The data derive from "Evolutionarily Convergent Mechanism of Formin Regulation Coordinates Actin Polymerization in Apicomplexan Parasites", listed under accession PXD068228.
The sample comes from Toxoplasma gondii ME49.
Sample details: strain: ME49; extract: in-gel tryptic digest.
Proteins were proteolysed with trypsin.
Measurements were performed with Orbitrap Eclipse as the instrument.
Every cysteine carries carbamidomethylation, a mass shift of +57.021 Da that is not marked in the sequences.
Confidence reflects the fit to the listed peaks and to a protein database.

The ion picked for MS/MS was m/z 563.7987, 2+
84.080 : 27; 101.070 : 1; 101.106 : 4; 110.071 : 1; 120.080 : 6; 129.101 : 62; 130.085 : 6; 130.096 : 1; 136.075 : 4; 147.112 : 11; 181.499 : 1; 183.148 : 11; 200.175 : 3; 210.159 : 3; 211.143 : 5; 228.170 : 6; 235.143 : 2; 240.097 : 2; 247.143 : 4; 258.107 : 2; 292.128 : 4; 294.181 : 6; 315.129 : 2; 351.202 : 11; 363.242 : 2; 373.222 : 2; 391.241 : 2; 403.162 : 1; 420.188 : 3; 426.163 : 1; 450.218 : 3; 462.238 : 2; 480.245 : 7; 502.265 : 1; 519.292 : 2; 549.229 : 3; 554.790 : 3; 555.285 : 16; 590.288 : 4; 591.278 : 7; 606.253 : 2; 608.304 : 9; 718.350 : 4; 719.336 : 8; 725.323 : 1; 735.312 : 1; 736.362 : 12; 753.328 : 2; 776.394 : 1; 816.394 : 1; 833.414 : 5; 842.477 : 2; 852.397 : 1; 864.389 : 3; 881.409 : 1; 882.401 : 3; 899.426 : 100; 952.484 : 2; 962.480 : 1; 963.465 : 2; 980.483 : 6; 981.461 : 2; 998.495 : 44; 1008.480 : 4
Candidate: KVYQQEGFK, 0.99
Elemental formula: C52H79N13O15
Monoisotopic mass: 1125.5819 Da
Precursor mass error: +0.9 ppm
Explained intensity: 91%
Bond coverage: 8 of 8
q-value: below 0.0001
Source protein: ADP/ATP translocase (TGME49_249900, A0A125YLS6)
Species: Toxoplasma gondii
Fragment annotation:
84.080 : 27 "Imm-K-NH3"; 101.070 : 1 "Imm-Q"; 101.106 : 4 "a1"; 110.071 : 1 "unassigned"; 120.080 : 6 "Imm-F"; 129.101 : 62 "y1-H2O"; 130.085 : 6 "y1-NH3"; 130.096 : 1 "unassigned"; 136.075 : 4 "Imm-Y"; 147.112 : 11 "y1"; 181.499 : 1 "unassigned"; 183.148 : 11 "unassigned"; 200.175 : 3 "a2"; 210.159 : 3 "b2-H2O"; 211.143 : 5 "b2-NH3"; 228.170 : 6 "b2"; 235.143 : 2 "unassigned"; 240.097 : 2 "internal QE-H2O"; 247.143 : 4 "unassigned"; 258.107 : 2 "internal QE"; 292.128 : 4 "internal YQ"; 294.181 : 6 "y2"; 315.129 : 2 "internal QEG"; 351.202 : 11 "y3"; 363.242 : 2 "a3"; 373.222 : 2 "b3-H2O"; 391.241 : 2 "unassigned"; 403.162 : 1 "unassigned"; 420.188 : 3 "internal YQQ"; 426.163 : 1 "unassigned"; 450.218 : 3 "y7^2"; 462.238 : 2 "y4-H2O"; 480.245 : 7 "y4"; 502.265 : 1 "b4-NH3"; 519.292 : 2 "b4"; 549.229 : 3 "internal YQQE"; 554.790 : 3 "prec-H2O^2"; 555.285 : 16 "prec-NH3^2"; 590.288 : 4 "y5-H2O"; 591.278 : 7 "y5-NH3"; 606.253 : 2 "unassigned"; 608.304 : 9 "y5"; 718.350 : 4 "y6-H2O"; 719.336 : 8 "y6-NH3"; 725.323 : 1 "unassigned"; 735.312 : 1 "unassigned"; 736.362 : 12 "y6"; 753.328 : 2 "unassigned"; 776.394 : 1 "b6"; 816.394 : 1 "b7-NH3"; 833.414 : 5 "b7"; 842.477 : 2 "unassigned"; 852.397 : 1 "unassigned"; 864.389 : 3 "unassigned"; 881.409 : 1 "y7-H2O"; 882.401 : 3 "y7-NH3"; 899.426 : 100 "y7"; 952.484 : 2 "a8"; 962.480 : 1 "b8-H2O"; 963.465 : 2 "b8-NH3"; 980.483 : 6 "b8"; 981.461 : 2 "y8-NH3"; 998.495 : 44 "y8"; 1008.480 : 4 "unassigned"